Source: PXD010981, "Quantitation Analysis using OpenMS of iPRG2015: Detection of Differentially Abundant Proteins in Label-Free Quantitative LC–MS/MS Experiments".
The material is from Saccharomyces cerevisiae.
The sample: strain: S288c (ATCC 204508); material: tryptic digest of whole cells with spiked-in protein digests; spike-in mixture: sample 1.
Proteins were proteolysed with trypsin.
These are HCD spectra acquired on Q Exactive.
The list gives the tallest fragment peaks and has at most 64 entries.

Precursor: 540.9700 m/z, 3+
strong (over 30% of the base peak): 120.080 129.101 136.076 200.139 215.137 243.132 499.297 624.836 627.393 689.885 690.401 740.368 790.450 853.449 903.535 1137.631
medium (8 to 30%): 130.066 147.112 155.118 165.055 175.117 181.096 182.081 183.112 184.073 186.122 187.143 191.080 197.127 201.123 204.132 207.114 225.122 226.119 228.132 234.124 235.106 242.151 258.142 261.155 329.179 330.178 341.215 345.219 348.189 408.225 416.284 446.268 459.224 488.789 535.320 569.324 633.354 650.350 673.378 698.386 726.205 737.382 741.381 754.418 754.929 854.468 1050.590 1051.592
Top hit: LELQSFLYKPVQR
Confidence in the match: 90%
Modifications: none | Chemical formula: C76H121N19O20 | Precursor mass error: -9.5 ppm | Share of listed intensity explained: 61% | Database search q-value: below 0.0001 | Source protein: Cell division control protein 24 (CDC24, P11433) | Position in protein: 401-413 | Organism: Saccharomyces cerevisiae | Measured neutral mass: 1619.888 Da
Fragment matches: 120.080 -> Imm-F | 136.076 -> Imm-Y | 175.117 -> y1 | 197.127 -> PV internal | 200.139 -> VQ-CO internal | 207.114 -> SF-CO internal | 215.137 -> a2 | 225.122 -> b2-H2O | 228.132 -> VQ internal | 235.106 -> SF internal | 242.151 -> LQ internal | 243.132 -> b2 | 329.179 -> LQS internal | 330.178 -> SFL-H2O internal | 348.189 -> SFL internal | 499.297 -> y4 | 569.324 -> y9^2 | 624.836 -> y10-NH3^2 | 627.393 -> y5 | 633.354 -> y10^2 | 689.885 -> y11^2 | 754.418 -> y12^2 | 790.450 -> y6 | 903.535 -> y7 | 1050.590 -> y8 | 1051.592 -> y8 13C | 1137.631 -> y9